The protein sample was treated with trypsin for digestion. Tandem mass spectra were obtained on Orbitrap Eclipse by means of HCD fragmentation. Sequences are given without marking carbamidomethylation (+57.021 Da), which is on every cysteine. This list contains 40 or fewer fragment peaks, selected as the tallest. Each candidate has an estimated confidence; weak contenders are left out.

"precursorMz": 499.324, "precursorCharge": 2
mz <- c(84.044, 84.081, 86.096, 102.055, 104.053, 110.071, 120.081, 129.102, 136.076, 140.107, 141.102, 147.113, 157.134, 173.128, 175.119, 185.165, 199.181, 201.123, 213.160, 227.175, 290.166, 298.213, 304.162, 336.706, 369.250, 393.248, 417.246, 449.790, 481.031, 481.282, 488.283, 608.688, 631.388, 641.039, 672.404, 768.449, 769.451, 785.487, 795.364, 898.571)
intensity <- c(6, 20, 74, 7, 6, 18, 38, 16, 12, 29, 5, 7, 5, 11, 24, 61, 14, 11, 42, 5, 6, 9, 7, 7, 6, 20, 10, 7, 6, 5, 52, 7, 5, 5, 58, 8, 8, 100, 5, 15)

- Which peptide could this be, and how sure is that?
  VLLK(prop)ALER
Assignment confidence: 90%

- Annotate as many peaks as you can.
  imm(E-H2O) 84.044
imm(L/I) 86.096
imm(E) 102.055
y1 175.119
a2 185.165
LL-CO internal 199.181
b2 213.160
LL internal 227.175
LK(prop) internal 298.213
y2 304.162
y5++ 336.706
LK(prop)A internal 369.250
y6++ 393.248
y3 417.246
y7++ 449.790
y4 488.283
y5 672.404
y6 785.487
y7 898.571

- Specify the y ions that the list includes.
  y1, y2, y3, y4, y5, y6 and y7.

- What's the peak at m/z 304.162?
  m/z 304.162 is assigned as y2, that is, the last 2 residues (ER), charge 1+.

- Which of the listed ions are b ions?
  b2.